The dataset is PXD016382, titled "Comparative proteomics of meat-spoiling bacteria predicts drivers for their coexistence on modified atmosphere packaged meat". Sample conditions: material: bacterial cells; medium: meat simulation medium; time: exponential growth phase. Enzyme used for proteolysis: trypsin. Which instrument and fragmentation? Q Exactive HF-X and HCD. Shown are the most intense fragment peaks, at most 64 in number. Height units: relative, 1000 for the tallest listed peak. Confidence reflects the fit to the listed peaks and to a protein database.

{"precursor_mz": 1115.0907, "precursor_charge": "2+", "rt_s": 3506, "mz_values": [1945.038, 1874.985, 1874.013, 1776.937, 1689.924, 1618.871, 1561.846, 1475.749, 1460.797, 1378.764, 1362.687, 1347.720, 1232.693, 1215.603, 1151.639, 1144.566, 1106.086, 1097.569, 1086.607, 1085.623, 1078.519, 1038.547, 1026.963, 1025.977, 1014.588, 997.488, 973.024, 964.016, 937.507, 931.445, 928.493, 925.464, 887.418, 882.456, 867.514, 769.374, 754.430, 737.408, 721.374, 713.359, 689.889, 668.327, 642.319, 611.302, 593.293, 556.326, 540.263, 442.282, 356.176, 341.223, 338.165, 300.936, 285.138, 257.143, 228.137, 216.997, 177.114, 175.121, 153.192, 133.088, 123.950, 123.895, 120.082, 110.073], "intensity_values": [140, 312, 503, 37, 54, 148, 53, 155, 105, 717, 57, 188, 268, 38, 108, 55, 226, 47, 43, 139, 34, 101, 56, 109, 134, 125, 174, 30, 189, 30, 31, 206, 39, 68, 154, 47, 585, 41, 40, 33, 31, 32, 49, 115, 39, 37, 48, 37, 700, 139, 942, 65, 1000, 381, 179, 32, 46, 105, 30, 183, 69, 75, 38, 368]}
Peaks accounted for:
110.073  immonium H
120.082  immonium F
175.121  y1
257.143  a2
285.138  b2
338.165  b3-H2O
356.176  b3
442.282  y4
540.263  b5
556.326  y6
593.293  b6-H2O
611.302  b6
668.327  b7
737.408  y8-NH3
754.430  y8
769.374  b8
867.514  y9
882.456  b9
928.493  y19-H2O^2+
937.507  y19^2+
964.016  y20-H2O^2+
973.024  y20^2+
997.488  b10
1014.588  y10
1085.623  y11
1106.086  p-H2O^2+
1144.566  b11
1215.603  b12
1232.693  y12
1347.720  y13
1460.797  y14
1475.749  b14
1561.846  y15
1618.871  y16
1689.924  y17
1776.937  y18
1874.013  y19
1945.038  y20
Proposed sequence: HFAPSAGTIDFAFLPTGGPGIR
Probability: 0.99
PTMs: none
Elemental formula: C104H153N27O28
Calculated monoisotopic mass: 2228.1378 Da
Precursor error: +13.0 ppm
Matched intensity: 73%
Backbone bonds with an ion: 16 of 21
Observed mass: 2228.167 Da
Stretches of unproven order: H1-F2, P15-T16, P19-I21